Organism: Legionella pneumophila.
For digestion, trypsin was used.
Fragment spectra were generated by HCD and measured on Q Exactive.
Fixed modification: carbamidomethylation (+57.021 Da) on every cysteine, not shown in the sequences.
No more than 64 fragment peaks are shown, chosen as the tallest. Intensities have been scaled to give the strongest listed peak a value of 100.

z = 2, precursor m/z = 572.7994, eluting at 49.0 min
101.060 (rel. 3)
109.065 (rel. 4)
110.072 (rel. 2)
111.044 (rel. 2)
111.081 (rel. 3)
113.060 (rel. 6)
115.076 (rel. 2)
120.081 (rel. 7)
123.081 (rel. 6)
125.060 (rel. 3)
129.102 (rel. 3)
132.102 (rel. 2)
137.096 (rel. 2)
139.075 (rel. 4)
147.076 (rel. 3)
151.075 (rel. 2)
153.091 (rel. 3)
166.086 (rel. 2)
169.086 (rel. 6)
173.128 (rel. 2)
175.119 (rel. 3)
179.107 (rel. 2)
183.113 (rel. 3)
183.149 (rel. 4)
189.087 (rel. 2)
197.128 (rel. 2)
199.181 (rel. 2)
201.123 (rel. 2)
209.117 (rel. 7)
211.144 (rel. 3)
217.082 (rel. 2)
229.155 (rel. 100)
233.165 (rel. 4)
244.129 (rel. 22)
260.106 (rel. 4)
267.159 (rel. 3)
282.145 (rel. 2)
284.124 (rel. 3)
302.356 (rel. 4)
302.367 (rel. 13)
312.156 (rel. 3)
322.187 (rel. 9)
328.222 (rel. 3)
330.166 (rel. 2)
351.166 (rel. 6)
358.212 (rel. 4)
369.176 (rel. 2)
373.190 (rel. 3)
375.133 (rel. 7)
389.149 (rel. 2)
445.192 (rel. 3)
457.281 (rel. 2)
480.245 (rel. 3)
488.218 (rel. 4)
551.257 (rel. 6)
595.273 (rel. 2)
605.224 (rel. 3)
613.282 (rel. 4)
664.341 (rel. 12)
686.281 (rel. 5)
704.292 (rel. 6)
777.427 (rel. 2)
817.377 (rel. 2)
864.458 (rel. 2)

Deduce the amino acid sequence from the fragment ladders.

From precursor m/z 572.7994 and charge 2+, the neutral mass comes to 1143.584 Da.

y series from the C-terminal end, starting value H2O + H+ (19.018):
y1 132.102: +113.084 = L/I
y2 229.155: +97.053 = P
y3 328.222: +99.067 = V
Taking the last y ion from MH+ leaves 816.37 = a gap, left open

The b ions, taken from the N-terminus, build up from a proton (1.007):
b2 217.082: +216.075 = maybe D + T, or E + S; order not shown
b3 330.166: +113.084 = L/I
b4 445.192: +115.026 = D
b5 605.224: +160.032 = C(+57.02)
b6 704.292: +99.068 = V
b7 817.377: +113.085 = L/I
From the last b ion up to MH+ less water: 309.20 = a gap, left open

So far the sequence reads {216.075}LDCVLVPL, with masses in place of the unread parts. Each L may be isoleucine.

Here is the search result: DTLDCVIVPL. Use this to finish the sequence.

216.075 = DT (calculated 216.075)
Peptide mass: 1143.585 Da (calculated).

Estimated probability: 99%
Matched peaks:
mz,ion
132.102,y1
189.087,a2
211.144,y2-H2O
217.082,b2
229.155,y2
312.156,b3-H2O
328.222,y3
330.166,b3
373.190,internal CVI
375.133,internal DCV
389.149,internal LDC
445.192,b4
488.218,internal LDCV
605.224,b5
686.281,b6-H2O
704.292,b6
817.377,b7